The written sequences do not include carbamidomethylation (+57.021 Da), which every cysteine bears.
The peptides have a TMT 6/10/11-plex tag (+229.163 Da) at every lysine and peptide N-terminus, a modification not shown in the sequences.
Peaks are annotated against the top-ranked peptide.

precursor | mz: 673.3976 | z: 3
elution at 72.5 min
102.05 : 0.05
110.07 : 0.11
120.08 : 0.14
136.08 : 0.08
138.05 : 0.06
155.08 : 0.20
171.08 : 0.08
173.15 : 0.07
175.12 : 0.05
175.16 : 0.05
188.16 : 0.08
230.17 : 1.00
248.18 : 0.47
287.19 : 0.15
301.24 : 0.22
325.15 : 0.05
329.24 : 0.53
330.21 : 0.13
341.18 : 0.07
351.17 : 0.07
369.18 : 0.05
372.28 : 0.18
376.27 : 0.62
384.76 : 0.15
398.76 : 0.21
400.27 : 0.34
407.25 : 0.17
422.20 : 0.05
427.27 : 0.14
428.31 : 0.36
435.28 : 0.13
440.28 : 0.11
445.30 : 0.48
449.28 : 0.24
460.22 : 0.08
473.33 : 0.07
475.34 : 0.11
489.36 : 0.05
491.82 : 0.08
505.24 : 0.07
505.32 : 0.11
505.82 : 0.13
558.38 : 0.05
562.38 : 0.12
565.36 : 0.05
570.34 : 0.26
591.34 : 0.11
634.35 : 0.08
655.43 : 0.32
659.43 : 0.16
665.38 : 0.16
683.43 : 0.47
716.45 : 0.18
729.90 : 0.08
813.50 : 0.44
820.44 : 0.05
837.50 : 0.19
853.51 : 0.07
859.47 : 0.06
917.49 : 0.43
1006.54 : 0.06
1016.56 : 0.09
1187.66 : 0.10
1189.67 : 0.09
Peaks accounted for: 230.17 intact tag | 287.19 b1 | 325.15 internal GPP[Oxidation]G | 330.21 y4 2+ | 341.18 internal GPSV | 369.18 internal PP[Oxidation]GT | 372.28 a2 | 376.27 y1 | 400.27 b2 | 407.25 y6 2+ | 422.20 internal PGPP[Oxidation]G | 475.34 y2 | 562.38 y3 | 570.34 b4 | 591.34 y10 2+ | 655.43 a5 | 659.43 y4 | 683.43 b5 | 716.45 y5 | 813.50 y6 | 837.50 b7 | 1187.66 b11-H2O
Top hit: GIP[Oxidation]GLPGPP[Oxidation]GTPGPSVK
Chance of being right: 0.70

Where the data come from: Sample species: Bos taurus. The sample: strain: Holstein; material: blood plasma. Digestion was done with trypsin. Source instrument: Q Exactive Plus.